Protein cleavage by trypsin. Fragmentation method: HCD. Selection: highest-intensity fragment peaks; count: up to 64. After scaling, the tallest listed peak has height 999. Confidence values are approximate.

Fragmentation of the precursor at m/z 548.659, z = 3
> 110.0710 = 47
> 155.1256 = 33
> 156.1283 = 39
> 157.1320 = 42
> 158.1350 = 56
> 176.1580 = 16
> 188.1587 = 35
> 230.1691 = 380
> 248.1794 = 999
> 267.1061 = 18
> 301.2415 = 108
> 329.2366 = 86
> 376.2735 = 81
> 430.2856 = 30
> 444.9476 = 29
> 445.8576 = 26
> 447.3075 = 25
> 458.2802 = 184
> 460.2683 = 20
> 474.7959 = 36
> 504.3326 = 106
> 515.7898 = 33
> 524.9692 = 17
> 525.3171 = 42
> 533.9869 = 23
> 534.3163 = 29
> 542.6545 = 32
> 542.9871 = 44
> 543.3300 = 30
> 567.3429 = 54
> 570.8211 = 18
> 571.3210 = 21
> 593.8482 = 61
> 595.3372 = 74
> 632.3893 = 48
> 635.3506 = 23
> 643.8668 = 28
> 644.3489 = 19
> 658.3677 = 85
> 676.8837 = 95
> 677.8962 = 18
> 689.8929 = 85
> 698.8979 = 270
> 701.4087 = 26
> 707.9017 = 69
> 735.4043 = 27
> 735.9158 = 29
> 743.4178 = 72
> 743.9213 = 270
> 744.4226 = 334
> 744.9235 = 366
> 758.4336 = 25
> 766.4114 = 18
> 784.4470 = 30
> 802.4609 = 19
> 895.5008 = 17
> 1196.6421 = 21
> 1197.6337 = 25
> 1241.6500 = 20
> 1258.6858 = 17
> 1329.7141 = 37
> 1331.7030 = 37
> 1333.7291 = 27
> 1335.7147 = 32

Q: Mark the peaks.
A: 376.2735 [y1]; 447.3075 [y2]; 632.3893 [y4]; 658.3677 [y10²⁺]; 329.2366 [b1]; 458.2802 [b2]; 1197.6337 [b9]; 301.2415 [a1]; 430.2856 [a2]; 542.6545 [precursor-H2O³⁺]; 230.1691 [tag ion]; 542.9871 [precursor-H2O³⁺ M+1]

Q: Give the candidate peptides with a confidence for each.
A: [TMT6plex]-VEAQNQLNAAK[TMT6plex]
Conf.: 0.95
Other contenders: none found

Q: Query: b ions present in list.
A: b1, b2 and b9.

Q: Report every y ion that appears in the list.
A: y1, y2, y4 and y10.

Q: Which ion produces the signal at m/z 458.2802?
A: m/z 458.2802 is labelled b2, which refers to the first 2 residues (VE), charge 1+.